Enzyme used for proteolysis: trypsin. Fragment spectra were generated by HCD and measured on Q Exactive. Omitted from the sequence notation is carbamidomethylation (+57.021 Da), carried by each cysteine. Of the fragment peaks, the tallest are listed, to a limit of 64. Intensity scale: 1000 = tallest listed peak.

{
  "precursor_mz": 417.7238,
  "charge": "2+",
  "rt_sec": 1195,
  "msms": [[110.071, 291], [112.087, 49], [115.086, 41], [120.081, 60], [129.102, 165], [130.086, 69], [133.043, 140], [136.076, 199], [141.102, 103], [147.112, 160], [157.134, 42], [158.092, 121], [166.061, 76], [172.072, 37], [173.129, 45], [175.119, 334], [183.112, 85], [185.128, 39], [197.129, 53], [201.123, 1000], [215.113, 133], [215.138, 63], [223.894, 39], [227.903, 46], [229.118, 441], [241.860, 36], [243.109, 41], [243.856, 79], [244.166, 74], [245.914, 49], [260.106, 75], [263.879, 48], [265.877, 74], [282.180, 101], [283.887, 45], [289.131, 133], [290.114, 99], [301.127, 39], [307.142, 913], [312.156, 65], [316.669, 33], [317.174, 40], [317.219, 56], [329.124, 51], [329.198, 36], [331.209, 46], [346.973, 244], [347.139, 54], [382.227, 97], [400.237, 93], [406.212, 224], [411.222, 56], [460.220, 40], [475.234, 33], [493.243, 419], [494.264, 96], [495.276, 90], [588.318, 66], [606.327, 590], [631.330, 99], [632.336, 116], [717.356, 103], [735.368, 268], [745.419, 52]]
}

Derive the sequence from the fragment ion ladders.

The precursor at m/z 417.7238, charge 2+, has a neutral mass of 833.433 Da.

From the C-terminus, the y series, with water plus one proton (19.018) as its origin:
y1 147.112: +128.094 = K
y2 307.142: +160.030 = C(+57.02)
y3 406.212: +99.070 = V
y4 493.243: +87.031 = S
y5 606.327: +113.084 = L/I
y6 735.368: +129.041 = E
Remainder from the last y ion to MH+: 99.07 = V

Peptide: VELSVCK | calculated mass: 833.432 Da. The mass differences alone cannot distinguish L from I.

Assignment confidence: 0.99
Annotation:
  147.112 y1
  307.142 y2
  406.212 y3
  493.243 y4
  606.327 y5
  735.368 y6
  229.118 b2
  129.102 y1-H2O
  130.086 y1-NH3
  289.131 y2-H2O
  290.114 y2-NH3
  475.234 y4-H2O
  588.318 y5-H2O
  717.356 y6-H2O
  411.222 b4-H2O
  201.123 a2
  260.106 internal-VC
  329.124 internal-SVC-H2O
  347.139 internal-SVC
  460.220 internal-LSVC
  133.043 immonium C(cam)